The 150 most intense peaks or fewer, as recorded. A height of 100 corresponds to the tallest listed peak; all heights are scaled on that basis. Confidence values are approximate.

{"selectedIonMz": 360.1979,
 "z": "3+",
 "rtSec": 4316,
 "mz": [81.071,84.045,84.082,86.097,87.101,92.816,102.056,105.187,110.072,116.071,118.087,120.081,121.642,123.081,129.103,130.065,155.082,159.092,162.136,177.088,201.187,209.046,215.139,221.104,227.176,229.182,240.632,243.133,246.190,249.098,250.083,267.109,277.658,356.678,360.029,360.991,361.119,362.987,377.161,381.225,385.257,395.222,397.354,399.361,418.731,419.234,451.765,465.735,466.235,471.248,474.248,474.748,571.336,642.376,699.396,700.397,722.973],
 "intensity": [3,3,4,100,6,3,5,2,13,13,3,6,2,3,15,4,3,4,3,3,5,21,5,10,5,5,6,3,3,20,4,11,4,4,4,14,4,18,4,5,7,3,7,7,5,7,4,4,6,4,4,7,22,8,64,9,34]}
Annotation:
mz,ion
84.05,imm(E-H2O)
86.10,imm(L/I)
87.10,imm(L/I) 13C
102.06,imm(E)
110.07,imm(H)
116.07,y1
159.09,imm(W)
215.14,a2
243.13,b2
249.10,int. EH-H2O
267.11,int. EH
277.66,y4-NH3²⁺
385.26,y3
418.73,y7²⁺
471.25,int. GAWR
474.25,y8-H2O²⁺
571.34,y4
642.38,y5
699.40,y6
700.40,y6 13C
Possible identities: {"LEHGAWRLP": 0.99}
Modifications: none; Elemental formula: C50H75N15O12; Monoisotopic mass: 1077.5720 Da; Precursor error: -0.1 ppm; Explained intensity: 56%; Measured neutral mass: 1077.572 Da; Stretches of unproven order: L1-E2, R7-L8

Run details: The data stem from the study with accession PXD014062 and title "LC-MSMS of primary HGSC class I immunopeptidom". Organism: Homo sapiens. The sample: material: ovarian tumor tissue; clinical group: high-grade serous ovarian carcinoma; extract: MHC class I immunoprecipitated peptides (W6/32). The samples were not digested with a protease. What were the spectra measured on? Q Exactive HF.